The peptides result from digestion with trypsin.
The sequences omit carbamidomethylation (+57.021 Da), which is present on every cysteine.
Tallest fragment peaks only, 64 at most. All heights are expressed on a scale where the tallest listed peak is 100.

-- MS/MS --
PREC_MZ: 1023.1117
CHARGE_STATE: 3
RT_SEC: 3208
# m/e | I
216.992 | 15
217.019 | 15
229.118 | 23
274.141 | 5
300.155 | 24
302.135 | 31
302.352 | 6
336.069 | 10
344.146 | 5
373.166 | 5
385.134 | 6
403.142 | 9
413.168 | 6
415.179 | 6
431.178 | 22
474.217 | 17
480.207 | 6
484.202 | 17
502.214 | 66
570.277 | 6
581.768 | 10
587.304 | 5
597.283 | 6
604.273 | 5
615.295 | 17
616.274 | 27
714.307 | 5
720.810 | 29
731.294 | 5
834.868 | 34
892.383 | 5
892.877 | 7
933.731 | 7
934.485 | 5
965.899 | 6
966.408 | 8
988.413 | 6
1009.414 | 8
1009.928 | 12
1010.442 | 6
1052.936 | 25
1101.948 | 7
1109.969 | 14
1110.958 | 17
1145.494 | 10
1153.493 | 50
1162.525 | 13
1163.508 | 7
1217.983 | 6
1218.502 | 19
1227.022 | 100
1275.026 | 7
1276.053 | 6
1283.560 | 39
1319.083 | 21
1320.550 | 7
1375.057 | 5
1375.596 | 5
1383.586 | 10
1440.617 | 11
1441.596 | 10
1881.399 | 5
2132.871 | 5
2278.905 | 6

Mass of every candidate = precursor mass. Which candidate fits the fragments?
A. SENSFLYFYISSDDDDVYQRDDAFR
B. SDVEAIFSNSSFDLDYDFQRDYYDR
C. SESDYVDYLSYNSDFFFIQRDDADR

B
b and y ions matched in the spectrum: 0 for A, 19 for B and 0 for C.

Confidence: confident, 99%
Interpreted peaks: 616.274 = y4, 731.294 = y5, 1162.525 = y8, 581.768 = y8^2+, 1440.617 = y10, 720.810 = y10^2+, 834.868 = y12^2+, 892.383 = y13^2+, 1052.936 = y16^2+, 1109.969 = y17^2+, 1153.493 = y18^2+, 1227.022 = y19^2+, 1283.560 = y20^2+, 1319.083 = y21^2+, 1383.586 = y22^2+, 302.135 = b3, 431.178 = b4, 502.214 = b5, 615.295 = b6, 1145.494 = y8-NH3, 1218.502 = y19-NH3^2+, 413.168 = b4-H2O, 484.202 = b5-H2O, 597.283 = b6-H2O, 274.141 = a3, 474.217 = a5, 587.304 = a6, 229.118 = int. VE, 300.155 = int. VEA, 344.146 = int. DVE, 415.179 = int. DVEA, 892.877 = y13^2+ 13C